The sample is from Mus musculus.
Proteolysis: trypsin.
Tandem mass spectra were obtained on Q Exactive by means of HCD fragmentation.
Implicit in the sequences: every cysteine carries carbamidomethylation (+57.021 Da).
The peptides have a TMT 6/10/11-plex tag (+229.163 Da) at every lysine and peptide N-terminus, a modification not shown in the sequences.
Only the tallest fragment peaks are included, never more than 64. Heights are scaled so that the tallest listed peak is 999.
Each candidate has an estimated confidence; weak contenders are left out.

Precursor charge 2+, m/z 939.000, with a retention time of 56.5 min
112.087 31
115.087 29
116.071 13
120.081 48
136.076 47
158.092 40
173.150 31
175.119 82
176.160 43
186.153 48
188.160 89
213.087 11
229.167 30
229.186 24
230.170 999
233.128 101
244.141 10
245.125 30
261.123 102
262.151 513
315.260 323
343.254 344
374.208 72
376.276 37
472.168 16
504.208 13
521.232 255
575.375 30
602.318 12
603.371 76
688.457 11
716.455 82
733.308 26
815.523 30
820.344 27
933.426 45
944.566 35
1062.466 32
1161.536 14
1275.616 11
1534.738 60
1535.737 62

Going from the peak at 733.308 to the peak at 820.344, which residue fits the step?
The interval measures 87.036 and matches serine (S), residue mass 87.032.

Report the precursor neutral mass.
Mass (neutral) 1875.985 Da, computed as (m/z − 1.00728) × 2.

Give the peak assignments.
112.087 -> R-17 immonium, 136.076 -> Y immonium, 158.092 -> y1-17, 175.119 -> y1, 213.087 -> PD internal, 230.170 -> intact tag, 233.128 -> PY-28 internal, 244.141 -> y2-18, 245.125 -> y2-17, 261.123 -> PY internal, 262.151 -> y2, 315.260 -> a1, 343.254 -> b1, 374.208 -> PYL internal, 472.168 -> PDGSD internal, 504.208 -> y5-17, 521.232 -> y5, 575.375 -> a3, 602.318 -> PYLVE internal, 603.371 -> b3, 688.457 -> a4, 716.455 -> b4, 733.308 -> y7, 815.523 -> b5, 820.344 -> y8, 933.426 -> y9, 944.566 -> b6, 1062.466 -> y10, 1161.536 -> y11, 1534.738 -> y14, 1535.737 -> y14 iso1

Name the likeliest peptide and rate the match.
LPYLVELSPDGSDSR
Confidence: confident
Other possibilities: nothing close

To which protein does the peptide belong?
Isoform 1 of Afadin (Afdn, Q9QZQ1-2), residues 384 to 398; the same sequence is also encoded elsewhere (other genes: 1).

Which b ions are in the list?
b1, b3, b4, b5 and b6.

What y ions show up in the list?
y1, y2, y5, y7, y8, y9, y10, y11 and y14.

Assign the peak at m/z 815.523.
m/z 815.523 is b5: the first 5 residues (LPYLV), charge 1+.